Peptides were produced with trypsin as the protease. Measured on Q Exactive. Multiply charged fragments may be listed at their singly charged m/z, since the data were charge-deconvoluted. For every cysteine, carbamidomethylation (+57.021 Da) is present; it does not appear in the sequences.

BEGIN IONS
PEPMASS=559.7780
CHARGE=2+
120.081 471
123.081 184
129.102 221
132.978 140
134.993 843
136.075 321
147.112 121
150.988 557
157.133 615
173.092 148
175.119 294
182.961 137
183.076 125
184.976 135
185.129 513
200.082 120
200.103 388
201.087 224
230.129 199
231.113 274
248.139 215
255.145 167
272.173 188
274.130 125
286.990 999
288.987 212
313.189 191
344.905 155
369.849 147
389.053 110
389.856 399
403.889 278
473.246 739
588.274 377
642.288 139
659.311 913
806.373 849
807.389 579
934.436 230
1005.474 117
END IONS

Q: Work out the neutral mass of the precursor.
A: Taking the proton mass 1.00728 off the m/z and then multiplying by 2 gives 1117.541 Da.

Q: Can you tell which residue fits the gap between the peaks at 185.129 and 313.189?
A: Gap 128.060: glutamine (Q), residue mass 128.059.

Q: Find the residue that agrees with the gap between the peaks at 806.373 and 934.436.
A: They sit 128.063 apart, and that matches glutamine (Q) (residue mass 128.059).

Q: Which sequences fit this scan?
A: LAQFADNSPR
Estimated confidence: fairly confident, 90%
Also possible: none close

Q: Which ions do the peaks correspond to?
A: immonium F (120.081); a2 (157.133); y1 (175.119); b2 (185.129); int(AQ) (200.103); y2-NH3 (255.145); y2 (272.173); b3 (313.189); y4 (473.246); y5 (588.274); y6-NH3 (642.288); y6 (659.311); y7 (806.373); y8 (934.436); y9 (1005.474)

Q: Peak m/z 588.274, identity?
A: The signal at m/z 588.274 is annotated y5: the last 5 residues (DNSPR), charge 1+.

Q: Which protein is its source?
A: Long-chain-fatty-acid CoA ligase (Synpcc7942_0918, Q31PS1), residues 93 to 102 (not unique: other genes encoding it, 1).

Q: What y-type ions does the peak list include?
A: y1, y2, y4, y5, y6, y7, y8 and y9.